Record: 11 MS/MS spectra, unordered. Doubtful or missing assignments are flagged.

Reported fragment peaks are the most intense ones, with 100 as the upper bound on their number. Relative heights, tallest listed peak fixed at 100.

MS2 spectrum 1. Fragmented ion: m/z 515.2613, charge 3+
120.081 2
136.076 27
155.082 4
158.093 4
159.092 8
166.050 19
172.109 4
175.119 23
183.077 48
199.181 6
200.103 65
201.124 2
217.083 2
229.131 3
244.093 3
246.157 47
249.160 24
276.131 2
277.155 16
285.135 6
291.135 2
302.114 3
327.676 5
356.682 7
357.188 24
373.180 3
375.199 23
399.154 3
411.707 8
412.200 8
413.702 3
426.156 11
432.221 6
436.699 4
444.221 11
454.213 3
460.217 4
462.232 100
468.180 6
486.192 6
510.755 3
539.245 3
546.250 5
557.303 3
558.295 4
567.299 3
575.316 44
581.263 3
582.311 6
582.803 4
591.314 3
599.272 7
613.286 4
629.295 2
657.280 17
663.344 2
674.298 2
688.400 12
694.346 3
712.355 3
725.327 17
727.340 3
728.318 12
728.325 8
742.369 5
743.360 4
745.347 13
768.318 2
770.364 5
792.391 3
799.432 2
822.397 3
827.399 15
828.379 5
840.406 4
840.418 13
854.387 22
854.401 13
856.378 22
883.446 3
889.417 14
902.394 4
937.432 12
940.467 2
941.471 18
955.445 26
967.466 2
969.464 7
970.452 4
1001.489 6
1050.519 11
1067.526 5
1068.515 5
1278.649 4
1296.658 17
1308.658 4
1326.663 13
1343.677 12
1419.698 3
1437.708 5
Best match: AQYLIDQLLSEAR and an aluminium ion in place of three protons (+23.958 Da), position not fixed by the fragments (90%)
Ions assigned:
175.119	y1
246.157	y2
399.154	y3
486.192	y4
599.272	y5
712.355	y6
356.682	y6 2+
840.418	y7
955.445	y8
1068.515	y9
591.314	y10 2+
200.103	b2
158.093	y1-NH3
229.131	y2-NH3
468.180	y4-H2O
581.263	y5-H2O
291.135	y5-H2O 2+
694.346	y6-H2O
822.397	y7-H2O
411.707	y7-H2O 2+
412.200	y7-NH3 2+
937.432	y8-H2O
1050.519	y9-H2O
582.311	y10-H2O 2+
582.803	y10-NH3 2+
1326.663	y11-H2O
183.077	b2-NH3
172.109	a2
136.076	imm. Y

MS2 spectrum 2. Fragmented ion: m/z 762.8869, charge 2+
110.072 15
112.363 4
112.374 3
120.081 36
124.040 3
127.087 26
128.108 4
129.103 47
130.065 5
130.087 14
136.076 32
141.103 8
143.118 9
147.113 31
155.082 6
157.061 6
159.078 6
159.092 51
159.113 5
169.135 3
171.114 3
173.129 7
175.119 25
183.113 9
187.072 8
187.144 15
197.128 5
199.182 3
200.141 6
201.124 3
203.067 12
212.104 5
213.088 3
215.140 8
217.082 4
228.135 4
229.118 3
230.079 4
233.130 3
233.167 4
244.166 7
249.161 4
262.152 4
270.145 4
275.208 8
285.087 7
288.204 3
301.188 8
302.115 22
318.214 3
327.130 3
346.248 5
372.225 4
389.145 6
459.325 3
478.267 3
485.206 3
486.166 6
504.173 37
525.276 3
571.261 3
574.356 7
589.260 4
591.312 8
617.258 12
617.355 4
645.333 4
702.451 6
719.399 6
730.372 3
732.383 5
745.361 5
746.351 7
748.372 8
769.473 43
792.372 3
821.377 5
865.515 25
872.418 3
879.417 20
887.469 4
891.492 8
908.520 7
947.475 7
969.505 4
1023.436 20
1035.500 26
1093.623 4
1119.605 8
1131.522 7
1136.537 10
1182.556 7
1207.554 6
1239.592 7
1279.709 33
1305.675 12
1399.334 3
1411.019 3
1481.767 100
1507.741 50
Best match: SDWDIYKDIAK[+43.0058]K (55%) or SDWDIYK[+43.0058]DIAKK (15%) or another sequence or form (30%)
Ions assigned under the best match:
147.113	y1
318.214	y2
617.355	y5
908.520	y7
203.067	b2
389.145	b3
504.173	b4
617.258	b5
1023.436	b8
1136.537	b9
1207.554	b10
129.103	y1-H2O
130.087	y1-NH3
301.188	y2-NH3
372.225	y3-NH3
891.492	y7-NH3
1119.605	y9-NH3
1305.675	y10-NH3
486.166	b4-H2O
589.260	a5
136.076	imm. Y
159.092	imm. W

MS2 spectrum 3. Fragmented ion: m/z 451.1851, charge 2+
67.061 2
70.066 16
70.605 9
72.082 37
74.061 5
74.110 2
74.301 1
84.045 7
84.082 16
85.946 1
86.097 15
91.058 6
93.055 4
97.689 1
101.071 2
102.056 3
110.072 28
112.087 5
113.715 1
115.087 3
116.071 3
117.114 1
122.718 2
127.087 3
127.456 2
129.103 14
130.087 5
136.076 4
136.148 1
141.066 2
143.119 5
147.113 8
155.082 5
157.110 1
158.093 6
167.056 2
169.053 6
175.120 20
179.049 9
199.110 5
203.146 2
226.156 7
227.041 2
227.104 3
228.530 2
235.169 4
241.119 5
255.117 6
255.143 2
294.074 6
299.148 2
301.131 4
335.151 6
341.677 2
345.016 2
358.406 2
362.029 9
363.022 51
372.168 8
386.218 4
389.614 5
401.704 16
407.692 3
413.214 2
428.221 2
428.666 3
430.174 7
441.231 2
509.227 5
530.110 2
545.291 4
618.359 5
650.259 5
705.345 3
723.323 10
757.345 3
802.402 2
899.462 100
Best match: HYAHVDC[+57.0215] (40%) or another sequence or form (60%)
Ions assigned:
179.049	y1
294.074	y2
301.131	b2
372.168	b3
509.227	b4
255.117	b4 2+
723.323	b6
72.082	imm. V
110.072	imm. H
136.076	imm. Y

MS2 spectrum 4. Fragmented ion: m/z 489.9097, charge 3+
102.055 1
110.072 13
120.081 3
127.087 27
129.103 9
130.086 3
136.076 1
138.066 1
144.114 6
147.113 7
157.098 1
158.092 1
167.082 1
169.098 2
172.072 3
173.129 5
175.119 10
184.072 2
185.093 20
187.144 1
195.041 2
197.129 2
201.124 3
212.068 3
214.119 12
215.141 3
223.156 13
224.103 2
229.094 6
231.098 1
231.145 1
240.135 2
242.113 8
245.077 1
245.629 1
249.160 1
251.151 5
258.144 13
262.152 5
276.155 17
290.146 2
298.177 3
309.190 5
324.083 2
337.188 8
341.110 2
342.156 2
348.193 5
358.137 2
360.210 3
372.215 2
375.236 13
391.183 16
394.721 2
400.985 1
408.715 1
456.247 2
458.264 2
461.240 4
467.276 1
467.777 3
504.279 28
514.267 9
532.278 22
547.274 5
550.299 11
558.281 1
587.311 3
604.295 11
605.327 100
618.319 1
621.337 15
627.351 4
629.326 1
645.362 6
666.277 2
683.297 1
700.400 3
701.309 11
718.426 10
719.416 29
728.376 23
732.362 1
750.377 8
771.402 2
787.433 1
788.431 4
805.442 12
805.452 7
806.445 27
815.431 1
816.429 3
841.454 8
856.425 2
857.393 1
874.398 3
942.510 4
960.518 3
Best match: [+43.0058]-TLLYAINGGMDEK (75%) or another sequence or form (25%)
Ions assigned:
147.113	y1
276.155	y2
391.183	y3
258.144	b2
605.327	b5
718.426	b6
129.103	y1-H2O
130.086	y1-NH3
240.135	b2-H2O
587.311	b5-H2O
700.400	b6-H2O
815.431	b7-NH3
229.094	internal NGG
348.193	internal LYA
102.055	imm. E
136.076	imm. Y

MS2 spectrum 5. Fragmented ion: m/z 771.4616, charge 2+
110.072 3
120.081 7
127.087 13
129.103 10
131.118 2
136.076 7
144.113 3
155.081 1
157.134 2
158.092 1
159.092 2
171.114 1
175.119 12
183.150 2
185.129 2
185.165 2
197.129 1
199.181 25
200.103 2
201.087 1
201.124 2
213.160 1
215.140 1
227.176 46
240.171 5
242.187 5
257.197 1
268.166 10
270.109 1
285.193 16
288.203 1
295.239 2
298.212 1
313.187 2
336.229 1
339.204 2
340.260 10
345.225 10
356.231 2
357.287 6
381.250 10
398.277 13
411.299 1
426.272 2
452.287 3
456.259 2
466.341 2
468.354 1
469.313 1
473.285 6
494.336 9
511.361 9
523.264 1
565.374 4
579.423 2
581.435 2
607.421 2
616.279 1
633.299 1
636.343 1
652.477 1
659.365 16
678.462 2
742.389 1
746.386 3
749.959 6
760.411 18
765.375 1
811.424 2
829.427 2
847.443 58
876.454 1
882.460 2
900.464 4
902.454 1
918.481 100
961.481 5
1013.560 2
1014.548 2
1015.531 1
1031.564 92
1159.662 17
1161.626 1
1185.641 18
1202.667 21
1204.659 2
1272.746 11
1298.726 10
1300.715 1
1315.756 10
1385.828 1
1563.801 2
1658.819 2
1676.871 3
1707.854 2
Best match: ILIK[+43.0058]LASTWQGIR (90%)
Calculated mass: 1540.9089 Da; Precursor error: -0.2 ppm
Ions assigned:
175.119	y1
288.203	y2
345.225	y3
473.285	y4
659.365	y5
760.411	y6
847.443	y7
918.481	y8
1031.564	y9
1202.667	y10
1315.756	y11
227.176	b2
340.260	b3
511.361	b4
158.092	y1-NH3
456.259	y4-NH3
829.427	y7-H2O
900.464	y8-H2O
1013.560	y9-H2O
1014.548	y9-NH3
1185.641	y10-NH3
1298.726	y11-NH3
494.336	b4-NH3
607.421	b5-NH3
678.462	b6-NH3
199.181	a2
157.134	internal LA-CO
171.114	internal GI
185.129	internal LA
257.197	internal IK[+43.0058]-CO
285.193	internal IK[+43.0058]
356.231	internal K[+43.0058]LA
398.277	internal LIK[+43.0058]
469.313	internal IK[+43.0058]LA
159.092	imm. W

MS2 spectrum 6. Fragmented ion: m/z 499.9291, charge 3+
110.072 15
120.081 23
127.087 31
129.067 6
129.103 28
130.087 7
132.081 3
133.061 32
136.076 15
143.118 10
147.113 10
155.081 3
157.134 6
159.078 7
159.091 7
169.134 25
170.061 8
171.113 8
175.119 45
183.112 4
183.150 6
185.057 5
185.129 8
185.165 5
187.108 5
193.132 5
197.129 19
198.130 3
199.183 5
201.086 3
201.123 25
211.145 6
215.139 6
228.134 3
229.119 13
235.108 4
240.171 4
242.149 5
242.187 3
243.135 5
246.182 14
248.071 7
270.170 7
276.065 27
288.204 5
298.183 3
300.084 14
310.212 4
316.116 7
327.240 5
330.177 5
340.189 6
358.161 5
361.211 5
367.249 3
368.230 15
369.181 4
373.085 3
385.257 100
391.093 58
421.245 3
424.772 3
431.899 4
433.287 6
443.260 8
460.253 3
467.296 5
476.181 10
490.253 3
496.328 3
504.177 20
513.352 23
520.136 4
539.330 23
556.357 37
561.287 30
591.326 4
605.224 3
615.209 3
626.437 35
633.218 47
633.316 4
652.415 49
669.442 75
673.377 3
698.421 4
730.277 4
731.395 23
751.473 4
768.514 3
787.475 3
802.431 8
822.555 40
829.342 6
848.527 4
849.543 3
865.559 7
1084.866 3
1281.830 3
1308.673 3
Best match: DC[+57.0215]DIEPVLK[+43.0058]PIR (90%)
Calculated mass: 1496.7657 Da; Precursor error: -0.2 ppm
Ions assigned:
175.119	y1
288.204	y2
385.257	y3
193.132	y3 2+
556.357	y4
669.442	y5
768.514	y6
865.559	y7
433.287	y7 2+
276.065	b2
391.093	b3
504.177	b4
633.218	b5
730.277	b6
829.342	b7
367.249	y3-H2O
368.230	y3-NH3
539.330	y4-NH3
270.170	y4-NH3 2+
652.415	y5-NH3
424.772	y7-NH3 2+
373.085	b3-H2O
615.209	b5-H2O
248.071	a2
476.181	a4
605.224	a5
169.134	internal PV-CO
183.150	internal PI-CO
197.129	internal PV
201.123	internal DI-CO
211.145	internal PI
215.139	internal IE-CO
229.119	internal DI
243.135	internal IE
310.212	internal PVL
340.189	internal IEP
358.161	internal DIE

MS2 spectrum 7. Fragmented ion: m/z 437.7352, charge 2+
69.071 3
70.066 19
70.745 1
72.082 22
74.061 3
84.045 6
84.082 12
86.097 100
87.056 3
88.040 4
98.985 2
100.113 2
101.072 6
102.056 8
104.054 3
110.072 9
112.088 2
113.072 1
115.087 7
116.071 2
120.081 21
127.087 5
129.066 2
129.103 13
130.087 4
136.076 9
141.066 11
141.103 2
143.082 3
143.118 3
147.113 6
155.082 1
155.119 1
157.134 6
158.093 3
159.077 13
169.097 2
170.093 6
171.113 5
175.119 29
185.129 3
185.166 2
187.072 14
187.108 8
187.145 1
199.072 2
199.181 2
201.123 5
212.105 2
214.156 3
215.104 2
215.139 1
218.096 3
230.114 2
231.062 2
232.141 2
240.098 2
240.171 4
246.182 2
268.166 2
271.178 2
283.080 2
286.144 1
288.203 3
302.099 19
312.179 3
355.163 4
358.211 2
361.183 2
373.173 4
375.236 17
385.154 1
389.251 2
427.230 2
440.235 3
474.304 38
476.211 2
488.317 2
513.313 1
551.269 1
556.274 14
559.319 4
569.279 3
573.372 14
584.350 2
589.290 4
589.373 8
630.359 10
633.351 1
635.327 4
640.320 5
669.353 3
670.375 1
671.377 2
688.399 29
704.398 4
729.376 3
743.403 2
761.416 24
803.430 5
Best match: AN[+0.9840]DVVSIR (99%)
Calculated mass: 873.4556 Da; Precursor error: +0.3 ppm
Ions assigned:
175.119	y1
288.203	y2
375.236	y3
474.304	y4
573.372	y5
688.399	y6
803.430	y7
187.072	b2
302.099	b3
158.093	y1-NH3
271.178	y2-NH3
358.211	y3-NH3
671.377	y6-NH3
159.077	a2
169.097	internal VS-H2O
187.108	internal VS
201.123	internal SI
215.104	internal DV
231.062	internal N[+0.9840]D
72.082	imm. V
86.097	imm. L/I
88.040	imm. D
112.088	imm. R-NH3

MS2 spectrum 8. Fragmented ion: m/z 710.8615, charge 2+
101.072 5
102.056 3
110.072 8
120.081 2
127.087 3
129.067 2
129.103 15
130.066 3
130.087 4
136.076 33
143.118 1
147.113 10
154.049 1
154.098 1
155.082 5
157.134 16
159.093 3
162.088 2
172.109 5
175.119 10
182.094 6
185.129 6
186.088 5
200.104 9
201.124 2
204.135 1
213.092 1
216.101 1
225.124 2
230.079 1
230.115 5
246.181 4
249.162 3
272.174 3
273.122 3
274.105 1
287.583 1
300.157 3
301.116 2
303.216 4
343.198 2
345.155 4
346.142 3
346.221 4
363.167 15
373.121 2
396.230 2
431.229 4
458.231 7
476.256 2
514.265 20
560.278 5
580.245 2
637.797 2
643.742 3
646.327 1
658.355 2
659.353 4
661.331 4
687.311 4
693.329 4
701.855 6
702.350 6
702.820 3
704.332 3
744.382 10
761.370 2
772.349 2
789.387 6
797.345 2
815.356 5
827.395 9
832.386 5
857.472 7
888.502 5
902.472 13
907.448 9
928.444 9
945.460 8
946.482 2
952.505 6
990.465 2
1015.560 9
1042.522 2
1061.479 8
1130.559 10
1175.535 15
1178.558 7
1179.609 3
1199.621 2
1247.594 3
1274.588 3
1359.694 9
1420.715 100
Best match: QAYILQNEDK[+43.0058]R (75%) or another sequence or form (25%)
Ions assigned:
175.119	y1
346.221	y2
704.332	y5
832.386	y6
200.104	b2
363.167	b3
476.256	b4
687.311	y5-NH3
815.356	y6-NH3
928.444	y7-NH3
182.094	b2-H2O
345.155	b3-H2O
346.142	b3-NH3
101.072	a1
172.109	a2
701.855	precursor-H2O 2+
702.350	precursor-NH3 2+
1420.715	precursor
102.056	imm. E
136.076	imm. Y

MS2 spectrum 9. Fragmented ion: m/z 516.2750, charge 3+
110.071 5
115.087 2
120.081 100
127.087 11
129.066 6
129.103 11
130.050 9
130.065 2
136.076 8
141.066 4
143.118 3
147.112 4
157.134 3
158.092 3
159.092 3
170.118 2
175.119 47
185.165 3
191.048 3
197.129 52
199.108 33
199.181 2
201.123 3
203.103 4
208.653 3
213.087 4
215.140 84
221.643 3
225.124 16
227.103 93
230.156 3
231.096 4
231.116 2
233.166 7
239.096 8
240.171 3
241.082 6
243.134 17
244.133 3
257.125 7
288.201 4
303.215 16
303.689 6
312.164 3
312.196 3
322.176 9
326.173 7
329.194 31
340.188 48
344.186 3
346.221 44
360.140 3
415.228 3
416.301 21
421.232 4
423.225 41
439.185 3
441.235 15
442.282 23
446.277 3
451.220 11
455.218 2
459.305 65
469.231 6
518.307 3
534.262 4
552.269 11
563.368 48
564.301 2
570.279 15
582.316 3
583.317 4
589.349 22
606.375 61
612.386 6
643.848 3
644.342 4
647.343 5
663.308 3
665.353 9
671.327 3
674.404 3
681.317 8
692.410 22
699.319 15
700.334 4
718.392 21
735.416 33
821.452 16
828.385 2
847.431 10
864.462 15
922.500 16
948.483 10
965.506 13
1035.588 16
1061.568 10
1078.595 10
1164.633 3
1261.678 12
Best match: ELPELTEEFIK[+43.0058]R (90%)
Calculated mass: 1545.8039 Da; Precursor error: -0.5 ppm
Ions assigned:
175.119	y1
346.221	y2
459.305	y3
230.156	y3 2+
606.375	y4
303.689	y4 2+
735.416	y5
864.462	y6
965.506	y7
1078.595	y8
243.134	b2
340.188	b3
469.231	b4
582.316	b5
158.092	y1-NH3
329.194	y2-NH3
442.282	y3-NH3
221.643	y3-NH3 2+
589.349	y4-NH3
718.392	y5-NH3
847.431	y6-NH3
948.483	y7-NH3
1061.568	y8-NH3
643.848	y10-H2O 2+
225.124	b2-H2O
322.176	b3-H2O
451.220	b4-H2O
564.301	b5-H2O
665.353	b6-H2O
215.140	a2
312.196	a3
441.235	a4
199.108	internal PE-CO
203.103	internal TE-CO
213.087	internal TE-H2O
227.103	internal PE
231.096	internal TE
360.140	internal TEE
570.279	internal PELTE
699.319	internal PELTEE
120.081	imm. F

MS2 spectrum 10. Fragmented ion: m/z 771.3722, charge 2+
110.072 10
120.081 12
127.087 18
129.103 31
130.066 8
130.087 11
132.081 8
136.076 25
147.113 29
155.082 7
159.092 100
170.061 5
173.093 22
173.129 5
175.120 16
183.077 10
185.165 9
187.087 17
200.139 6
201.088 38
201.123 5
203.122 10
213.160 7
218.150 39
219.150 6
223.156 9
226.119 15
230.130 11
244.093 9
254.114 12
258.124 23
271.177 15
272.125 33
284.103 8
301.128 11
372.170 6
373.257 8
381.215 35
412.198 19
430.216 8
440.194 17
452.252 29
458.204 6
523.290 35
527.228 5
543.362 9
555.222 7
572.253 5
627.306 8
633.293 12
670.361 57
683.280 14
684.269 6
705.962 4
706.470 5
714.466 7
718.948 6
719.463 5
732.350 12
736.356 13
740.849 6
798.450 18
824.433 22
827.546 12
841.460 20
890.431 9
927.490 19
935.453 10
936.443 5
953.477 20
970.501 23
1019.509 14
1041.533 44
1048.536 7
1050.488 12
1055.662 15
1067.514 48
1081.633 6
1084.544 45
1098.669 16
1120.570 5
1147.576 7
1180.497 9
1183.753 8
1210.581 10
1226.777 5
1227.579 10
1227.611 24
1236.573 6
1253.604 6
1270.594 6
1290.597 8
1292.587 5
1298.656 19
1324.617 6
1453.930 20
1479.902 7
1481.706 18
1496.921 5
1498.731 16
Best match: EAAWNEK[+43.0058]FAAYAK (90%)
Calculated mass: 1540.7310 Da; Precursor error: -0.8 ppm
Ions assigned:
147.113	y1
218.150	y2
381.215	y3
452.252	y4
523.290	y5
670.361	y6
841.460	y7
970.501	y8
1084.544	y9
201.088	b2
272.125	b3
458.204	b4
572.253	b5
129.103	y1-H2O
130.087	y1-NH3
200.139	y2-H2O
201.123	y2-NH3
824.433	y7-NH3
953.477	y8-NH3
1067.514	y9-NH3
1253.604	y10-NH3
627.306	y10-NH3 2+
183.077	b2-H2O
254.114	b3-H2O
440.194	b4-H2O
555.222	b5-NH3
683.280	b6-H2O
684.269	b6-NH3
173.093	a2
230.130	internal AW-CO
244.093	internal NE
258.124	internal AW
301.128	internal WN
372.170	internal AWN
120.081	imm. F
136.076	imm. Y
159.092	imm. W

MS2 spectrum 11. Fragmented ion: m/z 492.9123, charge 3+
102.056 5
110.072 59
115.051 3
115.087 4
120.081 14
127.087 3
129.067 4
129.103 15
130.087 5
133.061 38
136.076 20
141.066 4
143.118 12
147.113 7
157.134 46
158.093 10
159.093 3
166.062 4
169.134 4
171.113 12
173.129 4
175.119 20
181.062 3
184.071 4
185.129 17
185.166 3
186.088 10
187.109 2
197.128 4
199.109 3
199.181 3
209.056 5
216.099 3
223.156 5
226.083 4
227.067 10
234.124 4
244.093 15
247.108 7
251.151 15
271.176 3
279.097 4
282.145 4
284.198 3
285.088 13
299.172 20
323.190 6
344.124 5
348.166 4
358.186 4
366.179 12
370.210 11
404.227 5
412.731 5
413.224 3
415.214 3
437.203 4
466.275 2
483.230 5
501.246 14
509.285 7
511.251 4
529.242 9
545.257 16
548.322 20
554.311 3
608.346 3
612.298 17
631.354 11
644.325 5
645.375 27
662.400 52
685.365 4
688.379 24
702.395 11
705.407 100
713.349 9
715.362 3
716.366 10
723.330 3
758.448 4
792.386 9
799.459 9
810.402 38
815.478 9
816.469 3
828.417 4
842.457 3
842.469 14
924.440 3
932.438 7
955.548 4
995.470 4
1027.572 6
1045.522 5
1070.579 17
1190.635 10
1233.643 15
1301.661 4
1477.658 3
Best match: DQYDLHPVYK[+43.0058]R (90%)
Calculated mass: 1475.7157 Da; Precursor error: -0.4 ppm
Ions assigned:
175.119	y1
509.285	y3
705.407	y5
842.469	y6
955.548	y7
1070.579	y8
1233.643	y9
244.093	b2
158.093	y1-NH3
688.379	y5-NH3
413.224	y6-NH3 2+
226.083	b2-H2O
227.067	b2-NH3
216.099	a2
366.179	internal DLH
529.242	internal YDLH
110.072	imm. H
136.076	imm. Y

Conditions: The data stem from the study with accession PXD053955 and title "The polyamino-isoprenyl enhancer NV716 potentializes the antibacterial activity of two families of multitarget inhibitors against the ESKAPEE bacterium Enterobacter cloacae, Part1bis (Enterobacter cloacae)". Taxonomy: Enterobacter cloacae. The enzyme used for digestion was trypsin. Data were collected on Q Exactive Plus. Processing: isotope clusters collapsed and converted to charge 1; other peaks left as measured.